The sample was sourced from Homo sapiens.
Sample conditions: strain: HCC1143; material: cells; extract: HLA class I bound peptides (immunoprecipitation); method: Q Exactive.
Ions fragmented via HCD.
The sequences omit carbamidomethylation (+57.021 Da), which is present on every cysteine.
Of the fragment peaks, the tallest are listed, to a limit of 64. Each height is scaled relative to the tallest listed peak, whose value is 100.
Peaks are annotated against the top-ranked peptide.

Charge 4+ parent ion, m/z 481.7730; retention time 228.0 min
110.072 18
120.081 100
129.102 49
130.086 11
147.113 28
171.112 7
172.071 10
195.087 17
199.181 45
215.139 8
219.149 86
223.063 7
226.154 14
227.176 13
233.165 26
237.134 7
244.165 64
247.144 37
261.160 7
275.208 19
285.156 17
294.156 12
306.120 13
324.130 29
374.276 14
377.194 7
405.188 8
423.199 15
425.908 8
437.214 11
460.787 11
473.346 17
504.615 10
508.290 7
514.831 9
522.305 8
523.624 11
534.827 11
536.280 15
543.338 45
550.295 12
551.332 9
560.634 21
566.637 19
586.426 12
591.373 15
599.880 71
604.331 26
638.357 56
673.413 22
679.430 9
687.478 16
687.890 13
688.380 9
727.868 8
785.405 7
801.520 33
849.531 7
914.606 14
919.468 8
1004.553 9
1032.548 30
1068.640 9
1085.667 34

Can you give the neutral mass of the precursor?
Computed: 1923.063 Da. Method: (m/z − 1.00728) × 4.

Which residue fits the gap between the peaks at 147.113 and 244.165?
Gap 97.052: proline (P), residue mass 97.053.

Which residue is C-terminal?
K (lysine).

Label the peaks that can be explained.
{"110.072": "immonium H", "129.102": "y1-H2O", "130.086": "y1-NH3", "147.113": "y1", "199.181": "a2", "226.154": "y2-H2O", "227.176": "b2", "244.165": "y2", "294.156": "int. GHV", "306.120": "int. EGH-H2O", "324.130": "int. EGH", "423.199": "int. EGHV", "425.908": "y12^3+", "437.214": "int. LEGH", "460.787": "y9^2+", "504.615": "y14^3+", "522.305": "a5", "523.624": "y15^3+", "550.295": "b5", "551.332": "y5", "566.637": "y16^3+", "604.331": "y17^3+", "638.357": "y12^2+", "679.430": "y6", "687.890": "y13^2+", "849.531": "y8"}

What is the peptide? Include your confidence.
1. LLEGHVPEEAGLKGHLPK (secure)